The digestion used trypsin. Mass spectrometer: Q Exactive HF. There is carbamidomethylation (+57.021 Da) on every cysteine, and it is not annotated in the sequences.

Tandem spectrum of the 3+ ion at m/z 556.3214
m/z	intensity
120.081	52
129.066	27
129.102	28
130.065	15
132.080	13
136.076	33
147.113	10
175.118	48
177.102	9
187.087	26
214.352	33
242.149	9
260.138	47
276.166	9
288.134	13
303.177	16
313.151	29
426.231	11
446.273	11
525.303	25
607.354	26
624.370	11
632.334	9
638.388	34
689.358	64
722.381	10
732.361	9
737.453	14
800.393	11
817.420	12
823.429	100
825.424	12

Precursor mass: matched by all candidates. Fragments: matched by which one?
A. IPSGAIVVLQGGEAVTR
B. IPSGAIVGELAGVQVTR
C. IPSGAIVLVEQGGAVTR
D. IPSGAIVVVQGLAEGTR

The answer is A.

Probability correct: 0.99
Fragment assignments:
y1: 175.118
y2: 276.166
y4: 446.273
y6: 632.334
y7: 689.358
y8: 817.420
b5: 426.231
b7: 638.388
b8: 737.453
y8-NH3: 800.393
GAI internal: 242.149
PSGA internal: 313.151
PSGAIV internal: 525.303